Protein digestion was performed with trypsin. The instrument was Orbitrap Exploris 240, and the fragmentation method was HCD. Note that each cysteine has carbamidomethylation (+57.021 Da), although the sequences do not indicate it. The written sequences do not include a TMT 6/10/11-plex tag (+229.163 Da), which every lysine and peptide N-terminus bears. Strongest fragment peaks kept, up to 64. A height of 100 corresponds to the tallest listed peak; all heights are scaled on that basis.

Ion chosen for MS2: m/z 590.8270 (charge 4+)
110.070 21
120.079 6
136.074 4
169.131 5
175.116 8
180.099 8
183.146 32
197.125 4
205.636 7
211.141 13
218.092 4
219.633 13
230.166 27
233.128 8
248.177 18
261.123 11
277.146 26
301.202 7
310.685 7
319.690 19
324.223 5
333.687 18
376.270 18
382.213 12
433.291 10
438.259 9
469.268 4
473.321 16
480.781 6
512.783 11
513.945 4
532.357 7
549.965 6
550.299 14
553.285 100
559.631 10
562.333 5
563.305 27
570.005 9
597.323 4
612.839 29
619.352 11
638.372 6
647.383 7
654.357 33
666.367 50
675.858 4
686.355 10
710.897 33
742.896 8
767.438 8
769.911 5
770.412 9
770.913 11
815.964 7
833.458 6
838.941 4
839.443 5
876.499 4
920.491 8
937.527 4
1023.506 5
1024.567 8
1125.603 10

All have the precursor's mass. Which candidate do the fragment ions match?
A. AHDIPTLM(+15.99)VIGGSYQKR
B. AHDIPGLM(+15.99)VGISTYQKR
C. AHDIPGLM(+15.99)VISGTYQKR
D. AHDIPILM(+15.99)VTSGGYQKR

D: AHDIPILM(+15.99)VTSGGYQKR. b and y ions with a match: 11 for A, 9 for B, 9 for C and 19 for D.

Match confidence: firm, 99%
Labelled peaks:
110.070,imm. H
136.074,imm. Y
175.116,y1
183.146,internal IP-28
211.141,internal IP
219.633,b2(2+)
230.166,tag ion
233.128,internal LM(+15.99)-28
261.123,internal LM(+15.99)
277.146,b3(2+)
301.202,b1
324.223,internal IPI
333.687,b4(2+)
382.213,b5(2+)
438.259,b2
469.268,y6(2+)
512.783,y7(2+)
553.285,b3
563.305,y8(2+)
612.839,y9(2+)
638.372,a4
654.357,y10-64(2+)
666.367,b4
686.355,y10(2+)
710.897,y11-64(2+)
742.896,y11(2+)
839.443,y13-17(2+)
876.499,b6
937.527,y6
1024.567,y7
1125.603,y8